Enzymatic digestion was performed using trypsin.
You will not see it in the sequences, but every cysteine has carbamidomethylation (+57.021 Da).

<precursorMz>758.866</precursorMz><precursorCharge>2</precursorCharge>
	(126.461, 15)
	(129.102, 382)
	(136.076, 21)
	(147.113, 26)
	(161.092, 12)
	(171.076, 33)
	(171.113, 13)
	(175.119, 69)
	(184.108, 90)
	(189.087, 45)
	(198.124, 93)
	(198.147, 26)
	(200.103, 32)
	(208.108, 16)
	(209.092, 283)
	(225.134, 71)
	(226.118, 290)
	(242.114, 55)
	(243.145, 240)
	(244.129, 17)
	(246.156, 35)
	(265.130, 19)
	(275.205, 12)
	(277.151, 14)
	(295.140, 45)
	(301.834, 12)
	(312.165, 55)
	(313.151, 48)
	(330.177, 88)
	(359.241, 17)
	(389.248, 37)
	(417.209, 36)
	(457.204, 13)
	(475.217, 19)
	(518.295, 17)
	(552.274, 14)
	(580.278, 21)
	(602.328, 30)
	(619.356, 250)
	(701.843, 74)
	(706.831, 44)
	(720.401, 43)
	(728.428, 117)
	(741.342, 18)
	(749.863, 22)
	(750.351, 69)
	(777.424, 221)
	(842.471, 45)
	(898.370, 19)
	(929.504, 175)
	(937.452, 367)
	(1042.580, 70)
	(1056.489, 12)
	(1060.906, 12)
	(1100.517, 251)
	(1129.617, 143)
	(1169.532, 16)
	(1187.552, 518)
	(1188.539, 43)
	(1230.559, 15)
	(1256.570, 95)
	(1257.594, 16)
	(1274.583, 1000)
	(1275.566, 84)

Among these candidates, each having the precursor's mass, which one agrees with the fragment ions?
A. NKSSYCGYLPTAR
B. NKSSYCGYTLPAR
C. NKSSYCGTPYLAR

NKSSYCGTPYLAR, candidate C. Tally of matched b and y ions: 13 for A, 13 for B and 16 for C.

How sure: 99%
Peak identities:
* 1274.583 = y11
* 1187.552 = y10
* 937.452 = y8
* 226.118 = b2-NH3
* 1100.517 = y9
* 619.356 = y5
* 243.145 = b2
* 777.424 = y7
* 1256.570 = y11-H2O
* 330.177 = b3
* 701.843 = y12²⁺
* 225.134 = b2-H2O
* 175.119 = y1
* 750.351 = precursor-NH3²⁺
* 312.165 = b3-H2O
* 313.151 = b3-NH3
* 720.401 = y6
* 417.209 = b4
* 246.156 = y2
* 602.328 = y5-NH3
* 749.863 = precursor-H2O²⁺
* 580.278 = b5
* 136.076 = Imm-Y
* 898.370 = b8
* 359.241 = y3
* 1169.532 = y10-H2O
* 552.274 = a5